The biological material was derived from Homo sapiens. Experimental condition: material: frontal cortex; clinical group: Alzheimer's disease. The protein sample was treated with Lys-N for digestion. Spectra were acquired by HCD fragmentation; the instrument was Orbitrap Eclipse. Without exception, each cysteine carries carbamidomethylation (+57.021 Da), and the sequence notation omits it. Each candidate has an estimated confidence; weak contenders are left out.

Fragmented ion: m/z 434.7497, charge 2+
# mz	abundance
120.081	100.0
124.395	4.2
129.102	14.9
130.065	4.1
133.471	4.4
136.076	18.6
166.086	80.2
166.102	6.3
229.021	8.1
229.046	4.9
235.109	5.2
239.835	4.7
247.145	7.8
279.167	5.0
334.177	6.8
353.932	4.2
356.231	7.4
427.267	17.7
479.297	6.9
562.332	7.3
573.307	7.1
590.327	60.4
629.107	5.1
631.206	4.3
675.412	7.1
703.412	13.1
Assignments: imm(F) (120.081); y1+ (166.086); b5+ (590.327); imm(Y) (136.076); b4+ (427.267); b6+ (703.412); b3+ (356.231); a5+ (562.332); b5-NH3+ (573.307); internal-VAY (334.177); internal-AY (235.109); y2+ (279.167)
Proposed peptides:
1. KQVAYIF [probable, 85%]
2. KQIGYLF [unlikely, 5%]
More than one sequence is compatible with the scan.
Modified residues: none
Monoisotopic mass: 867.4854 Da
Precursor error: -0.7 ppm
Share of listed intensity explained: 79%
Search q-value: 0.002
Source protein: Adenylyl cyclase-associated protein 2 (CAP2, P40123)
Location: 351-357
Species: Homo sapiens
Precursor neutral mass: 867.485 Da
Order taken from the database: K1-V3